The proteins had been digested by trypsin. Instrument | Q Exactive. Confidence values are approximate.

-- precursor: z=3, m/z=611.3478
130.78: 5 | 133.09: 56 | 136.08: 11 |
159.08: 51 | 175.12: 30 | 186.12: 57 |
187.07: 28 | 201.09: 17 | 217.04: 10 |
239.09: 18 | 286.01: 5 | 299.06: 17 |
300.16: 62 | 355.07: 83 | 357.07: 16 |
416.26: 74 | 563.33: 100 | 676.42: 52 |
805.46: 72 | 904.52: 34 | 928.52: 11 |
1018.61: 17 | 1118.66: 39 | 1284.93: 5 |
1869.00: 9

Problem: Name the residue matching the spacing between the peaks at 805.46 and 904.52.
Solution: For a gap of 99.06, the match is valine (V), with residue mass 99.07.

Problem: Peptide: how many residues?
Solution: 18 residues.

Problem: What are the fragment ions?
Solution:
175.12  y1
416.26  y4
563.33  y5
676.42  y6
805.46  y7
904.52  y8
1118.66  y10
187.07  b2
300.16  b3
928.52  b10
159.08  a2
186.12  GK internal

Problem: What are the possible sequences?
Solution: {"DALASAGKTLVELFGLAR": "99%"}

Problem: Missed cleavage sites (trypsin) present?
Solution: Cleavage was missed after K8, for a total of 1.

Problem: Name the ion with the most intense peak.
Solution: The m/z 563.33 peak is y5, meaning the last 5 residues (FGLAR), charge 1+.

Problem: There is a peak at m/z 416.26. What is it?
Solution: At m/z 416.26: y4, corresponding to the last 4 residues (GLAR), charge 1+.

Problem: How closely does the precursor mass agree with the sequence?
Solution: We calculate m/z 611.3474, so the error is +0.7 ppm.